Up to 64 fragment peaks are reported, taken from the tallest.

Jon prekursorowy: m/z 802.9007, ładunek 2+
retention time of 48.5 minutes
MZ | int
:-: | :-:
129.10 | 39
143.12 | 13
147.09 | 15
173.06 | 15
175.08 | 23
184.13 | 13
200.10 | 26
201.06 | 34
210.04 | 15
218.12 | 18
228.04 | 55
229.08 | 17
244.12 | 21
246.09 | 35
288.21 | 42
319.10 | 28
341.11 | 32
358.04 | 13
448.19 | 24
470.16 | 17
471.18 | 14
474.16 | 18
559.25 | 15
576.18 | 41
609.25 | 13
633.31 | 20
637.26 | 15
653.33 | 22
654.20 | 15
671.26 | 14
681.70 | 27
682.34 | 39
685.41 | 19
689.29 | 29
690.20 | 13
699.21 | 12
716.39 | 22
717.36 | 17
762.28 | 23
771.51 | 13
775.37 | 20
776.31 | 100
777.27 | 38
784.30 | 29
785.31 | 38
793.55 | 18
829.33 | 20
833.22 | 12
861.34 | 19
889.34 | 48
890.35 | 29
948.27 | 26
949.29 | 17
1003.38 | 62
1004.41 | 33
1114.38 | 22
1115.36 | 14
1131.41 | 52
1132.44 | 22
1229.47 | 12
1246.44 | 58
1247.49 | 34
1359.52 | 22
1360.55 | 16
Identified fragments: 175.08: y1; 319.10: y3; 448.19: y4; 576.18: y5; 689.29: y6; 776.31: y7; 889.34: y8; 1003.38: y9; 1131.41: y10; 1246.44: y11; 1359.52: y12; 246.09: b2; 474.16: b4; 716.39: b6; 829.33: b7; 559.25: y5-17; 1114.38: y10-17; 1229.47: y11-17; 228.04: b2-18; 341.11: b3-18; 699.21: b6-17; 218.12: a2; 671.26: y6-18 or y12-18^2; 690.20: y6 13C; 777.27: y7 13C; 890.35: y8 13C; 1004.41: y9 13C; 1115.36: y10-17 13C; 1132.44: y10 13C; 1247.49: y11 13C; 1360.55: y12 13C
Putative peptide: [Carbamidomethyl]-STLDQNLSLQESGR (0.65)

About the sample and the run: Organism(s): Exaiptasia diaphana. Digestion of the proteins employed trypsin. Fragmentation by HCD; spectra measured on Orbitrap Fusion Lumos. Fragment masses are of low resolution, good to about 0.5 m/z.